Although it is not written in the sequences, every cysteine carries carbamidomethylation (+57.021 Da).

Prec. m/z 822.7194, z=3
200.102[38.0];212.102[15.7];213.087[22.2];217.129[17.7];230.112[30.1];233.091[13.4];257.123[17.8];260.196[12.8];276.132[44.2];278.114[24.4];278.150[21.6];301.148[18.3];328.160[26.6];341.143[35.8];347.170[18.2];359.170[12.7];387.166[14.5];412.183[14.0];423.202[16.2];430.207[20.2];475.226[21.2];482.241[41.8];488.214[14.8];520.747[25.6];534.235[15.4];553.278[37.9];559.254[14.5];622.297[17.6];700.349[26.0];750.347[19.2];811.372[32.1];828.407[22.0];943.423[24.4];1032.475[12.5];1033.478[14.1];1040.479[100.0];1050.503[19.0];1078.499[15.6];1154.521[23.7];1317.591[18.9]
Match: AGAQFFQTQAVYNPDQFAGFMK
Confidence in the match: almost certain
Explained intensity: 84%; Bonds covered: 15 of 21; Protein: Methylenetetrahydrofolate reductase (metF, A0A0K2G846); Organism: Nitrospira moscoviensis; Order taken from the database: A1-A3, T8-A10, G19-F20, M21-K22
Fragment annotation: 278.150: y2; 482.241: y4; 553.278: y5; 700.349: y6; 828.407: y7; 943.423: y8; 1040.479: y9; 520.747: y9++; 1154.521: y10; 1317.591: y11; 200.102: b3; 328.160: b4; 475.226: b5; 622.297: b6; 750.347: b7; 1050.503: b10; 811.372: y7-NH3; 1032.475: b10-H2O; 1033.478: b10-NH3; 212.102: internal-NP; 213.087: internal-PD; 230.112: internal-QT; 257.123: internal-GAQ; 276.132: internal-QF; 278.114: internal-YN; 301.148: internal-TQA; 341.143: internal-PDQ; 347.170: internal-AQF; 423.202: internal-QFF; 488.214: internal-PDQF

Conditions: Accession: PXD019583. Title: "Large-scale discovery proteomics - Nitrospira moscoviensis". Sample source (organism): Nitrospira moscoviensis. Conditions of this sample: run type: fraction series; strain: M-1; genome: NZ_CP011801.1; material: cells; medium: NOB mineral salts medium with nitrite; setting: membrane bioreactor, steady state; extract: soluble protein fraction, high pH reversed-phase fractionated; fraction: high pH fraction 8. Protease used: trypsin. The measurements were made on Q Exactive.